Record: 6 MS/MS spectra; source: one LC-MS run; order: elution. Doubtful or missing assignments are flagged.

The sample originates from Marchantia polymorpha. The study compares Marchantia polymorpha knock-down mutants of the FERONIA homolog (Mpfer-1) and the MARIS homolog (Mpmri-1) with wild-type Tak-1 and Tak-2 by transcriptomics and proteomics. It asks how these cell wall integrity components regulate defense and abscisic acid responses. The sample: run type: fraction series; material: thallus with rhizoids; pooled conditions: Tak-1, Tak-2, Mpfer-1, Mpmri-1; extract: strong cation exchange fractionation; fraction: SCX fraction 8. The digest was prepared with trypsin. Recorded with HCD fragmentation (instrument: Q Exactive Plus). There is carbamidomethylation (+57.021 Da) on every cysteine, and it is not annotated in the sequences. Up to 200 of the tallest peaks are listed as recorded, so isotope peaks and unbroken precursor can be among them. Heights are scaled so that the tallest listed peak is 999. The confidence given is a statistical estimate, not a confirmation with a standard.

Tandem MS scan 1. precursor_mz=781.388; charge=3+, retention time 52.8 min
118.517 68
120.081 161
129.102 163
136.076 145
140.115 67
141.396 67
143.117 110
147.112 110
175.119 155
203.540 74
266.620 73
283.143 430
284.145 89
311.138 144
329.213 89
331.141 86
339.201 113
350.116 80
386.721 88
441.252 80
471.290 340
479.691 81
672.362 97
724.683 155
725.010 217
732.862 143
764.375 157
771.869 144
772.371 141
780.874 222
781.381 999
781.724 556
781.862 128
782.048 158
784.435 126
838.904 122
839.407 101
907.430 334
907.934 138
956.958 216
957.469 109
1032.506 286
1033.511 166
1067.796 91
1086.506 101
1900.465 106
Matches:
1. AVCVVHNETSTGVTN(deam)DIGGVRR (confidence 0.70)
2. AVCVVHN(deam)ETSTGVTNDIGGVRR (confidence 0.20)
3. something else (confidence 0.10)
The doubt is over which residue is modified.
Source protein: alanine--glyoxylate transaminase (Mp_1g21010, A0AAF6ASH8)
Peak assignments (first sequence):
143.12	a(2)
175.12	y(1)
329.21	y(6)²⁺
331.14	b(3)
386.72	y(7)²⁺
724.68	y(20)³⁺
725.01	y(20)³⁺ 13C
781.38	precursor³⁺
838.90	y(16)²⁺
839.41	y(16)²⁺ 13C
907.43	y(17)²⁺
907.93	y(17)²⁺ 13C
956.96	y(18)²⁺
1086.51	y(20)²⁺

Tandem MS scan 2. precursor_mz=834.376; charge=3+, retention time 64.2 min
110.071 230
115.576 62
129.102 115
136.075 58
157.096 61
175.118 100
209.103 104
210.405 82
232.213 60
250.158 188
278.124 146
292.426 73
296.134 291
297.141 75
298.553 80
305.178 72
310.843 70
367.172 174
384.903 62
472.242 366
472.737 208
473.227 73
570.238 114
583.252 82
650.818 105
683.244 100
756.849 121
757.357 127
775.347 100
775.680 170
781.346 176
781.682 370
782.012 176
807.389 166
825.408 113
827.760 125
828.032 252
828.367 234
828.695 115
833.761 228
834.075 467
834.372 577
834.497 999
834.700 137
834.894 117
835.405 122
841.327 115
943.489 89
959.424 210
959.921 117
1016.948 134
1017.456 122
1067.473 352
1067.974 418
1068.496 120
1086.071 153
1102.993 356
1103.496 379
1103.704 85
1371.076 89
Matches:
1. ASHATDEEFPDEIDTPMDRPAR via the M+1 peak (confidence 0.90)
Source protein: Bms1-type G domain-containing protein (AXG93_1502s1430, A0A176WEM2)
Peak assignments:
110.07	immonium H
175.12	y(1)
209.10	int(HA)
250.16	y(4)²⁺
278.12	b(3)-H2O
296.13	b(3)
367.17	b(4)
472.24	y(8)²⁺
570.24	int(PDEID)
583.25	b(6)
650.82	y(11)²⁺
756.85	y(13)²⁺
757.36	y(13)²⁺ 13C
781.35	y(20)³⁺
781.68	y(20)³⁺ 13C
782.01	y(20)³⁺ 13C2
825.41	y(7)-NH3
828.03	precursor-H2O³⁺
828.37	precursor-H2O³⁺ 13C
828.70	precursor-H2O³⁺ 13C2
841.33	b(8)
959.42	y(16)²⁺
959.92	y(16)²⁺ 13C
1016.95	y(17)²⁺
1017.46	y(17)²⁺ 13C
1067.47	y(18)²⁺
1067.97	y(18)²⁺ 13C
1102.99	y(19)²⁺
1103.50	y(19)²⁺ 13C

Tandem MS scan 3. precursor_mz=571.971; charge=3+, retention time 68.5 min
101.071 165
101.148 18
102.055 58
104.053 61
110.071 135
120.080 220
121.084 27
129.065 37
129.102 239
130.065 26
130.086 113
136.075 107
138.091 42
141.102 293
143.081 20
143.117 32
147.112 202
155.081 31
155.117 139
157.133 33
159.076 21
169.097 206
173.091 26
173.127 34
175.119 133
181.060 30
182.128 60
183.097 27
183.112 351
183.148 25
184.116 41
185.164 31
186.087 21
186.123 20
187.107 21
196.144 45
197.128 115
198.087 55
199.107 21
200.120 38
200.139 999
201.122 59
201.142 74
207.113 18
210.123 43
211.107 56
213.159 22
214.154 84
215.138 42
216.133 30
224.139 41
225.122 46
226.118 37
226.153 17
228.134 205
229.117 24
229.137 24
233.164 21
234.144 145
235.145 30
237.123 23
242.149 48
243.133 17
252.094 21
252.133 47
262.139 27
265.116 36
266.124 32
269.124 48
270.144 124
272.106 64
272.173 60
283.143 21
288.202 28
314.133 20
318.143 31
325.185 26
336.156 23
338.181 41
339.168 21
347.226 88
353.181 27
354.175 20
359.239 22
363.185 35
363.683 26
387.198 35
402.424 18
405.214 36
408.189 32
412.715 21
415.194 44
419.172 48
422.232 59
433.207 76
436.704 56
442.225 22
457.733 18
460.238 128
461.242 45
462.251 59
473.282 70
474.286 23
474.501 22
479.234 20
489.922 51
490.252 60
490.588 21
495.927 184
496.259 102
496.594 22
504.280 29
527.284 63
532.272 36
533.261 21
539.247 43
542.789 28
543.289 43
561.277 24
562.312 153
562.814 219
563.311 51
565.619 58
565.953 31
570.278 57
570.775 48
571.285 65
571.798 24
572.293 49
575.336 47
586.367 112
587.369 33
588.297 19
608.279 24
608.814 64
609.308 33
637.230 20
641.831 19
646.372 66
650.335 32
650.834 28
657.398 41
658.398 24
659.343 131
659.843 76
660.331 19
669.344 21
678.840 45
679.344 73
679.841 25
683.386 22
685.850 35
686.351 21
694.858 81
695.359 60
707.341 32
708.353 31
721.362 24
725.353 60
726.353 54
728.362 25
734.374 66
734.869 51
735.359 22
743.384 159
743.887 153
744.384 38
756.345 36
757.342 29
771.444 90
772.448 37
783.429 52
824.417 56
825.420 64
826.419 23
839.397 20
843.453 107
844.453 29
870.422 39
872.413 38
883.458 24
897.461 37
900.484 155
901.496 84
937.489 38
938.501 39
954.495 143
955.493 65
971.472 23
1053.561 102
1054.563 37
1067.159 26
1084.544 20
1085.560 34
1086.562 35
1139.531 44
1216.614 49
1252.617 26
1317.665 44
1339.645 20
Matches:
1. NLPATYVGNHALDISK via the M+1 peak (confidence 0.99)
Peak assignments:
110.07	immonium H
129.10	y(1)-H2O
130.09	y(1)-NH3
136.08	immonium Y
147.11	y(1)
200.14	a(2)
201.14	a(2) 13C
210.12	b(2)-H2O
211.11	b(2)-NH3
216.13	y(2)-H2O
228.13	b(2)
229.14	b(2) 13C
234.14	y(2)
235.15	y(2) 13C
252.13	int(PAT-H2O)
270.14	int(PAT)
325.19	b(3)
347.23	y(3)
433.21	int(PATY)
462.25	y(4)
495.93	y(14)³⁺
496.26	y(14)³⁺ 13C
496.59	y(14)³⁺ 13C2
527.28	y(10)²⁺
532.27	int(PATYV)
575.34	y(5)
608.81	y(11)²⁺
646.37	y(6)
650.34	y(12)-H2O²⁺
650.83	y(12)-H2O²⁺ 13C
659.34	y(12)²⁺
659.84	y(12)²⁺ 13C
660.33	b(6)
685.85	y(13)-H2O²⁺
686.35	y(13)-H2O²⁺ 13C
694.86	y(13)²⁺
695.36	y(13)²⁺ 13C
734.37	y(14)-H2O²⁺
743.38	y(14)²⁺
743.89	y(14)²⁺ 13C
744.38	y(14)²⁺ 13C2
783.43	y(7)
897.46	y(8)
954.50	y(9)
955.49	y(9) 13C
1053.56	y(10)
1054.56	y(10) 13C
1216.61	y(11)
1317.67	y(12)

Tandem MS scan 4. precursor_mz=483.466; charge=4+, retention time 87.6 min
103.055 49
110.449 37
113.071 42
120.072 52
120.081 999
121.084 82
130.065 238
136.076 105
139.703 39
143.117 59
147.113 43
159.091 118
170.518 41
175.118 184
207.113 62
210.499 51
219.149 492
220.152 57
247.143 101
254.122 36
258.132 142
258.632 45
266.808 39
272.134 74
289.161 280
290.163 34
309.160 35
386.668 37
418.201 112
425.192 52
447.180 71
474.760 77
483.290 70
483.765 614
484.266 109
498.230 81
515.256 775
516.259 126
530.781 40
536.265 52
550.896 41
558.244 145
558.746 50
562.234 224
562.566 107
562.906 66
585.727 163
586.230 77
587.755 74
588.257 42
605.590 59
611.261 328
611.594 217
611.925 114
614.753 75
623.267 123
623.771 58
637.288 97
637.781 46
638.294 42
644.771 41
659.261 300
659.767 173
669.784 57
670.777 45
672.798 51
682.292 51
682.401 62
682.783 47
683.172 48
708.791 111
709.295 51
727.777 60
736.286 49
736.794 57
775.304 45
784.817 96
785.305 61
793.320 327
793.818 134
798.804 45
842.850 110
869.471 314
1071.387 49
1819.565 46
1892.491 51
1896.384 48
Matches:
1. VFVNDQFLNWDPENR + a calcium ion in place of two protons (+37.947 Da) (site open) (confidence 0.90)
Peak assignments:
120.08	immonium F
121.08	immonium F 13C
159.09	immonium W
175.12	y(1)
219.15	a(2)
220.15	a(2) 13C
247.14	b(2)
258.13	y(4)²⁺
258.63	y(4)²⁺ 13C
272.13	y(2)-NH3
289.16	y(2)
290.16	y(2) 13C
418.20	y(3)
498.23	y(4)-NH3
515.26	y(4)
516.26	y(4) 13C
614.75	y(9)²⁺
669.78	y(10)-H2O²⁺
727.78	y(11)-NH3²⁺
793.32	y(12)²⁺
793.82	y(12)²⁺ 13C
842.85	y(13)²⁺

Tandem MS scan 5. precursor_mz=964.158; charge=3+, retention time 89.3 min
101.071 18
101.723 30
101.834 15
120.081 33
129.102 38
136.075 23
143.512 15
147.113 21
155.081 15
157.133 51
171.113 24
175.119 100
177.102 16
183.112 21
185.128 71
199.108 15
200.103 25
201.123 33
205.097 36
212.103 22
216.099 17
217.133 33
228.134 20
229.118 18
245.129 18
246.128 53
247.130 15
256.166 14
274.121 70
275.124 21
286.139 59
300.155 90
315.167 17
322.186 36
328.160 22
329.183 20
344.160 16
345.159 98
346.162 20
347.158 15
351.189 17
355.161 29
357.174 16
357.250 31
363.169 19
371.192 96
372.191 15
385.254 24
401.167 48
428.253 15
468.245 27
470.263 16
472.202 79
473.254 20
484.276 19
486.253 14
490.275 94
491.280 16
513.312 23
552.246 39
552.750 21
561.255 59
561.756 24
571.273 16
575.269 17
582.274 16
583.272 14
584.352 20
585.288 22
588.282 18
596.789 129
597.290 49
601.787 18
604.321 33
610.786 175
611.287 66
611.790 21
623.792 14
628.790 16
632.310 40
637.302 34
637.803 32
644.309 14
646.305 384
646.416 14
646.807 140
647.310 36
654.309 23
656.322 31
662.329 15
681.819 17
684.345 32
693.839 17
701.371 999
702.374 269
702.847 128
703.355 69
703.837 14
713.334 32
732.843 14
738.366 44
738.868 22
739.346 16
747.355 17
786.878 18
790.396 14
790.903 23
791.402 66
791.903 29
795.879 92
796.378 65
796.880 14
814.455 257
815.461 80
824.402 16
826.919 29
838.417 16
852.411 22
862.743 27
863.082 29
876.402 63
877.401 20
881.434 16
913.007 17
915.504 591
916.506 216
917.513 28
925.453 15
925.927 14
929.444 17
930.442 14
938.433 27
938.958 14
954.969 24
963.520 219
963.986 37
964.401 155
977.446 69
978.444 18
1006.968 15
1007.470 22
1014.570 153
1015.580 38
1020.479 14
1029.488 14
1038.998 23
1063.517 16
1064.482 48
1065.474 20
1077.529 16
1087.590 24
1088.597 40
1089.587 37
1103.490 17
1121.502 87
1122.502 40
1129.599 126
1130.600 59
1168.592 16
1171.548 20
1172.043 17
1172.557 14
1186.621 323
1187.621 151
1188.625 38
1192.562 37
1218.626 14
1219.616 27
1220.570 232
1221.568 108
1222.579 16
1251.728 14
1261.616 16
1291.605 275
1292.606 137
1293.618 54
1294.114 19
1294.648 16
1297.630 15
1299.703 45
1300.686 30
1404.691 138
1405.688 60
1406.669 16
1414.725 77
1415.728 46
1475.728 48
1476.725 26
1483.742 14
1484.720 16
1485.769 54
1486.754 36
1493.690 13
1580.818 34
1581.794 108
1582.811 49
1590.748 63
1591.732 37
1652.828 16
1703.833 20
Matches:
1. AGAQFTHYTSGVAIADLGDVTLPNPAFR via the M+1 peak (confidence 0.99)
Source protein: Uncharacterized protein (AXG93_2587s1150, A0A176WQK5)
Peak assignments:
101.07	a(2)
120.08	immonium F
136.08	immonium Y
157.13	int(AI-CO)
171.11	int(VA)
175.12	y(1)
183.11	int(VT-H2O)
185.13	int(AI)
200.10	b(3)
201.12	int(VT)
212.10	int(PN)
228.13	int(GVA)
229.12	int(DL)
256.17	int(AIA)
286.14	int(DLG)
300.16	int(IAD)
315.17	int(SGVA)
322.19	y(2)
328.16	b(4)
351.19	y(6)²⁺
357.17	b(7)²⁺
371.19	int(AIAD)
401.17	int(DLGD)
473.25	y(4)-NH3
490.28	y(4)
491.28	y(4) 13C
552.25	b(11)-H2O²⁺
552.75	b(11)-H2O²⁺ 13C
561.26	b(11)²⁺
561.76	b(11)²⁺ 13C
601.79	b(12)-H2O²⁺
604.32	y(5)
610.79	b(12)²⁺
611.29	b(12)²⁺ 13C
611.79	b(12)²⁺ 13C2
637.30	b(13)-H2O²⁺
637.80	b(13)-H2O²⁺ 13C
646.31	b(13)²⁺
646.81	b(13)²⁺ 13C
647.31	b(13)²⁺ 13C2
684.35	y(6)-NH3
693.84	b(14)-H2O²⁺
701.37	y(6)
702.37	y(6) 13C
702.85	b(14)²⁺
713.33	b(7)
738.37	b(15)²⁺
738.87	b(15)²⁺ 13C
786.88	b(16)-H2O²⁺
795.88	b(16)²⁺
796.38	b(16)²⁺ 13C
796.88	b(16)²⁺ 13C2
814.46	y(7)
815.46	y(7) 13C
876.40	b(8)
877.40	b(8) 13C
915.50	y(8)
916.51	y(8) 13C
917.51	y(8) 13C2
929.44	b(19)-H2O²⁺
977.45	b(9)
978.44	b(9) 13C
1014.57	y(9)
1015.58	y(9) 13C
1029.49	b(21)-H2O²⁺
1064.48	b(10)
1103.49	b(11)-H2O
1121.50	b(11)
1122.50	b(11) 13C
1129.60	y(10)
1130.60	y(10) 13C
1186.62	y(11)
1187.62	y(11) 13C
1188.63	y(11) 13C2
1220.57	b(12)
1221.57	b(12) 13C
1222.58	b(12) 13C2
1291.61	b(13)
1292.61	b(13) 13C
1293.62	b(13) 13C2
1299.70	y(12)
1404.69	b(14)
1405.69	b(14) 13C
1414.73	y(13)
1415.73	y(13) 13C
1475.73	b(15)
1476.73	b(15) 13C
1485.77	y(14)
1590.75	b(16)
1703.83	b(17)

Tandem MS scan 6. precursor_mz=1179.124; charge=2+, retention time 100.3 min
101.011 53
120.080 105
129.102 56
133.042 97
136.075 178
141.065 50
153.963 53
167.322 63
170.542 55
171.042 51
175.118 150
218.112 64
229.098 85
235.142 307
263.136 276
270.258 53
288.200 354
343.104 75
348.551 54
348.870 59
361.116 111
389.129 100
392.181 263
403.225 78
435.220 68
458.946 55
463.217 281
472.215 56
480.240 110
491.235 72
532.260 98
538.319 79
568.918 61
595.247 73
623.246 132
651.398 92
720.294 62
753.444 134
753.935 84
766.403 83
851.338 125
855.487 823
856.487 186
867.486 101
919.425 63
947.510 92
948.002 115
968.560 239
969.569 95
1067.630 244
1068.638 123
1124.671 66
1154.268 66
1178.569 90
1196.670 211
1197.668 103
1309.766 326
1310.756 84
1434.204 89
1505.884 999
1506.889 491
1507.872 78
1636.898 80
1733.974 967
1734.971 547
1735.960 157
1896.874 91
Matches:
1. YVEACPMPVLEVLPLIEDIR via the M+1 peak (confidence 0.99)
Source protein: Light-independent protochlorophyllide reductase iron-sulfur ATP-binding protein (chlL, P06267)
Peak assignments:
133.04	immonium C(cam)
136.08	immonium Y
175.12	y(1)
229.10	int(PM)
235.14	a(2)
263.14	b(2)
288.20	y(2)
343.10	int(EAC-H2O)
361.12	int(EAC)
389.13	int(CPM)
392.18	b(3)
403.23	y(3)
435.22	a(4)
463.22	b(4)
532.26	y(4)
538.32	int(PVLEV)
595.25	a(5)
623.25	b(5)
651.40	int(PVLEVL)
720.29	b(6)
753.44	y(13)²⁺
851.34	b(7)
855.49	y(7)
856.49	y(7) 13C
867.49	y(15)²⁺
947.51	y(16)²⁺
968.56	y(8)
969.57	y(8) 13C
1067.63	y(9)
1068.64	y(9) 13C
1196.67	y(10)
1197.67	y(10) 13C
1309.77	y(11)
1505.88	y(13)
1506.89	y(13) 13C
1636.90	y(14)
1733.97	y(15)
1734.97	y(15) 13C
1735.96	y(15) 13C2